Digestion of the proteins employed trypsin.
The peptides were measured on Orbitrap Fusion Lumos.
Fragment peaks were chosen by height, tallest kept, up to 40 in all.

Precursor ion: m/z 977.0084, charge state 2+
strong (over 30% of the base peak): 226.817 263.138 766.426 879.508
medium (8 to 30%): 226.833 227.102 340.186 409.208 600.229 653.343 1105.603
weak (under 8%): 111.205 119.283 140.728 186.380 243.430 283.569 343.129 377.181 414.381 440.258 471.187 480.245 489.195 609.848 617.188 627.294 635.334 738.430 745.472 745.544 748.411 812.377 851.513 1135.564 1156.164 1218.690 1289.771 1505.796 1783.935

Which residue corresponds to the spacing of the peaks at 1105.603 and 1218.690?
For a gap of 113.087, the match is leucine or isoleucine (L/I), with residue mass 113.084.

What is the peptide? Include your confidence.
(tmtpro)-SSSSLLPELSAEANPF 0.99

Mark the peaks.
227.10 [internal PE], 263.14 [y2], 340.19 [internal LPE], 377.18 [y3], 627.29 [internal PELSAE], 635.33 [b4-H2O], 653.34 [b4], 738.43 [a5], 748.41 [b5-H2O], 766.43 [b5], 851.51 [a6], 879.51 [b6], 1105.60 [b8], 1218.69 [b9], 1505.80 [b12]

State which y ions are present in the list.
y2 and y3.

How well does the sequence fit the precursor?
Error in ppm: -2.1 (calculated m/z 977.0104).

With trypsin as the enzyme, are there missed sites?
No site was missed.